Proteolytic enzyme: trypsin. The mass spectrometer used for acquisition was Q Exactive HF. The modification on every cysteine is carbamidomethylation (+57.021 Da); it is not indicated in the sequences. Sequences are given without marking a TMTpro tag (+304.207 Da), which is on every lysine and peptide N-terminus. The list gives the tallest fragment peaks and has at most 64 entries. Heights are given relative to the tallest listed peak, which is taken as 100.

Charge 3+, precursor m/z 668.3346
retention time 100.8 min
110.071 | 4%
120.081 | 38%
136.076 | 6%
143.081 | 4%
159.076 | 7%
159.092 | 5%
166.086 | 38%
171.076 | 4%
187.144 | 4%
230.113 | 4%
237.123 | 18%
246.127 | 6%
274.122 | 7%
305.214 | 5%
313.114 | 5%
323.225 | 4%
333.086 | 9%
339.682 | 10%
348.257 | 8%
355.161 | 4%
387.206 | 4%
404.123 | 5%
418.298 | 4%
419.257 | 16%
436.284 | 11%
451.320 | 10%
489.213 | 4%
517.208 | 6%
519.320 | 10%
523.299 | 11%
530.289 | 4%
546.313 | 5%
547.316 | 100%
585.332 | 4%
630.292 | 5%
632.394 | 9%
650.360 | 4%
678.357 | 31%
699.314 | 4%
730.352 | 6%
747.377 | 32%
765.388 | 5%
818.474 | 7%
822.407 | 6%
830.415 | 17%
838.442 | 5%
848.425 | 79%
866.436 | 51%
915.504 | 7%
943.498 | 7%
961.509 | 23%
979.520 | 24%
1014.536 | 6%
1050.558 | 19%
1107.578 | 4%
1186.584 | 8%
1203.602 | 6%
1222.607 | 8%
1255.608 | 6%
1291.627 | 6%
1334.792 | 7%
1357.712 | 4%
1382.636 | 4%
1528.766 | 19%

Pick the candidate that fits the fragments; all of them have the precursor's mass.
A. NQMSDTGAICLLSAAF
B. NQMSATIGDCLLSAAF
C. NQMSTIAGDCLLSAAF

C: NQMSTIAGDCLLSAAF.

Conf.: firm
Identified fragments: y1+ 166.086 | y2+ 237.123 | b1+ 419.257 | b2+ 547.316 | b3+ 678.357 | b4+ 765.388 | b5+ 866.436 | b6+ 979.520 | b7+ 1050.558 | b8+ 1107.578 | b9+ 1222.607 | b10+ 1382.636 | b2-NH3+ 530.289 | b4-H2O+ 747.377 | b5-H2O+ 848.425 | b6-H2O+ 961.509 | a2+ 519.320 | a3+ 650.360 | a5+ 838.442 | int AA 143.081 | int SA 159.076 | int SAA 230.113 | int CL-CO 246.127 | int CL 274.122 | int GDC 333.086 | int CLL 387.206 | int AGDC 404.123 | imm(F) 120.081 | whole tag 305.214